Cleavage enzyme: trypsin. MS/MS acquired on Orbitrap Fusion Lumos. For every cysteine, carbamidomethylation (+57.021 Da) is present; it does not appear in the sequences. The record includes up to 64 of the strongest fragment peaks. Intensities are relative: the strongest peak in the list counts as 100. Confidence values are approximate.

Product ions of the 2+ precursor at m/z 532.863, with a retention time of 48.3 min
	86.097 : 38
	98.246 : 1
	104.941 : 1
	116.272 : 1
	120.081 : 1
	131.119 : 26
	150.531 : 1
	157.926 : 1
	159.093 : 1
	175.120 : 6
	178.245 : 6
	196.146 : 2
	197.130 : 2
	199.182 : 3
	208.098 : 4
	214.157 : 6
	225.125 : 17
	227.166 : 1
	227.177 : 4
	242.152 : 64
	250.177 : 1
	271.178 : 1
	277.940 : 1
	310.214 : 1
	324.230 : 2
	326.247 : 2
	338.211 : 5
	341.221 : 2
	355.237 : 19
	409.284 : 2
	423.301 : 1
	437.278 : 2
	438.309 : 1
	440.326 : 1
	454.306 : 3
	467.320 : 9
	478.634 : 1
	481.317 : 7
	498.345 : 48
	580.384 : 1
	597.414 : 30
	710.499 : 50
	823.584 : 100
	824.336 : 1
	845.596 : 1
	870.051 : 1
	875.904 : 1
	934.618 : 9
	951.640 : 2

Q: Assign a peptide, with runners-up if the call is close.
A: LQLLVPIIR
Chance of being right: 99%
Runners-up: none

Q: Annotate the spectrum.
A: y1 (175.120); y4 (498.345); y5 (597.414); y6 (710.499); y7 (823.584); y8 (951.640); b2 (242.152); b3 (355.237); y2-NH3 (271.178); y4-NH3 (481.317); y5-NH3 (580.384); y8-NH3 (934.618); b2-NH3 (225.125); b3-NH3 (338.211); a2 (214.157); VP internal (197.130); LL-CO internal (199.182); LL internal (227.177); LVP internal (310.214); PII internal (324.230); LLV internal (326.247); LLVP internal (423.301); QLLV internal (454.306); imm. L/I (86.097)